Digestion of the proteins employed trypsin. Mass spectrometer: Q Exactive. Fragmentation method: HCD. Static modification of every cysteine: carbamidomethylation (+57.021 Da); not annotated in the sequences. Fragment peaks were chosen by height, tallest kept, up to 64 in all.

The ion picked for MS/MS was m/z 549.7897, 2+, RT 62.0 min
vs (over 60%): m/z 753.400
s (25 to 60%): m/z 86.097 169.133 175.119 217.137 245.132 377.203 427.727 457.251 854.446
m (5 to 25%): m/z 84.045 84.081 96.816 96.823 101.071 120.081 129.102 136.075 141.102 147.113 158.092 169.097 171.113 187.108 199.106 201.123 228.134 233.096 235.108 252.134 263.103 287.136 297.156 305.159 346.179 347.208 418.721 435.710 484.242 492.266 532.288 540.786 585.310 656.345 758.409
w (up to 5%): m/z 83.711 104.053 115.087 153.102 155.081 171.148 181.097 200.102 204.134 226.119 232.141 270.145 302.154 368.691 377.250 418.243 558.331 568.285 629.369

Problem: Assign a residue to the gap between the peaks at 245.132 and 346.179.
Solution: Here the gap is 101.047, a match for threonine (T) with its residue mass of 101.048.

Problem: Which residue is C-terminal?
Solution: Arginine [R].

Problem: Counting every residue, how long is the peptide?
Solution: Residues: 10.

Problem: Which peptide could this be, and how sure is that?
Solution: LMTPAQPQGR
Conf.: 99%
Lower-ranked matches: none

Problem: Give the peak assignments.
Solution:
84.045  Imm-Q-17
86.097  Imm-L/I
101.071  Imm-Q
104.053  Imm-M
141.102  int PA-28
158.092  y1-17
169.097  int PA
171.113  int TP-28
175.119  y1
181.097  int TP-18
199.106  int TP
200.102  int AQ
217.137  a2
226.119  int QP
232.141  y2
233.096  int MT
245.132  b2
252.134  int TPA-18
270.145  int TPA
297.156  int PAQ
346.179  b3
368.691  y7-17^2
377.203  y7^2
418.721  y8-18^2
427.727  y8^2
457.251  y4
484.242  y9-18^2
540.786  precursor-18^2
568.285  y5-17
585.310  y5
656.345  y6
753.400  y7
854.446  y8

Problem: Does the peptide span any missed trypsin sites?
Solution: None were missed.